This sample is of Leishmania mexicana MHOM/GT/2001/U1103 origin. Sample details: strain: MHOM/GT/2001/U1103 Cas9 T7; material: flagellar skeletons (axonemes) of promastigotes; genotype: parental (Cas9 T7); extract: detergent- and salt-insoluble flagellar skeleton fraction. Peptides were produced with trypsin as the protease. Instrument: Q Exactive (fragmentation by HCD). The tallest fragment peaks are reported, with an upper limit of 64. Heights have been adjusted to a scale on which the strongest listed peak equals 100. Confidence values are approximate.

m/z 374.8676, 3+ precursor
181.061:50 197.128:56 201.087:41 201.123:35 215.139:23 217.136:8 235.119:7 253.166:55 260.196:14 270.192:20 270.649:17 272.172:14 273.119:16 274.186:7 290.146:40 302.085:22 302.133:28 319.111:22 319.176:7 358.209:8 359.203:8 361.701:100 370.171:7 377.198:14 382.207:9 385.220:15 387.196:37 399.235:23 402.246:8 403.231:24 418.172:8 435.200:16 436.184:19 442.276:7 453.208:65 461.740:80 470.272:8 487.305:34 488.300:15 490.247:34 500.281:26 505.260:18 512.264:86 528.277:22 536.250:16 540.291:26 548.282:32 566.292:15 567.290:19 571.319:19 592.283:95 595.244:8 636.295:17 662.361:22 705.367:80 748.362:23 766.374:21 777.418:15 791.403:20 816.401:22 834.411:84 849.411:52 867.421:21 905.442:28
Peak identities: 290.15 y2, 453.21 y3, 361.70 y5^2+, 461.74 y7^2+, 512.26 y8^2+, 201.12 b2, 273.12 y2-17, 435.20 y3-18, 436.18 y3-17, 592.28 y4-17, 705.37 y5-17, 834.41 y6-17, 905.44 y7-17, 201.09 int. AE, 270.19 int. IR, 302.13 int. TAE, 399.24 int. EIR, 470.27 int. AEIR, 548.28 int. IRYD
Best hit: VTAEIRYDR
Confidence: confident
Elemental formula: C48H79N15O16 | Theoretical neutral mass: 1121.5829 Da | Error: -1.7 ppm | Explained intensity: 49% | Bond coverage: 5 of 8 | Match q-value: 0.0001 | Source protein: PDZ domain-containing protein (LMXM_12_1120, E9AP12) | Organism: Leishmania mexicana | Measured neutral mass: 1121.581 Da